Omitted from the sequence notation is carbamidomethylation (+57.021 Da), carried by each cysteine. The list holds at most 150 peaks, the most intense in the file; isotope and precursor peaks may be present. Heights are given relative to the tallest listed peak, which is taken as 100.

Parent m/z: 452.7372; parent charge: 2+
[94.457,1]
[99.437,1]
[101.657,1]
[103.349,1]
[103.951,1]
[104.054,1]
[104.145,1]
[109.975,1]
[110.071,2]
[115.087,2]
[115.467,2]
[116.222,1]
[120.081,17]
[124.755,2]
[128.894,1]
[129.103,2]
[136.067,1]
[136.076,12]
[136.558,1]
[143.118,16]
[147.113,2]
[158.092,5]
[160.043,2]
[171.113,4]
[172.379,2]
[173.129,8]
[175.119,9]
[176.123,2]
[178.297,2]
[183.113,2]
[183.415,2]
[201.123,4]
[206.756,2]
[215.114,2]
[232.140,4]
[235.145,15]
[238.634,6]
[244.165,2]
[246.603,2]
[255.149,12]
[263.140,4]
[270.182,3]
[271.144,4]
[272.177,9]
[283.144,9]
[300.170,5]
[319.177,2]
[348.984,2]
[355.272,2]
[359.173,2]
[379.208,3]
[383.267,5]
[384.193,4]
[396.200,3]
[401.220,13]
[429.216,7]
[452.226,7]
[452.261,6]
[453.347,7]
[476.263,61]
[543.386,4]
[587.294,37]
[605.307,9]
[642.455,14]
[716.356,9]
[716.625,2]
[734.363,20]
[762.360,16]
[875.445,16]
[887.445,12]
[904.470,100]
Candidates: {"GIFE[-18.0106]PFGR": "likely"}
Observed mass: 903.460 Da
Peak assignments:
| m/z | ion |
|---|---|
| 120.081 | imm(F) |
| 143.118 | a2+ |
| 158.092 | y1-NH3+ |
| 171.113 | b2+ |
| 175.119 | y1+ |
| 176.123 | y1+ iso1 |
| 215.114 | y2-NH3+ |
| 232.140 | y2+ |
| 238.634 | y4++ |
| 300.170 | b3-H2O+ |
| 359.173 | y6-NH3++ |
| 379.208 | y3+ |
| 401.220 | a4+ |
| 429.216 | b4+ |
| 476.263 | y4+ |
| 587.294 | y5+ |
| 716.356 | y6-H2O+ |
| 734.363 | y6+ |
| 904.470 | parent+ |

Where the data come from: The sample was sourced from Mus musculus. Conditions of this sample: strain: GC-1 spermatogonial cell line; material: cell lysate; extract: anti-Flag immunoprecipitation, in-gel digest. Digest: trypsin. The instrument in this experiment was Orbitrap Fusion Lumos. Fragments with a clear isotope pattern were recalculated as singly charged ions.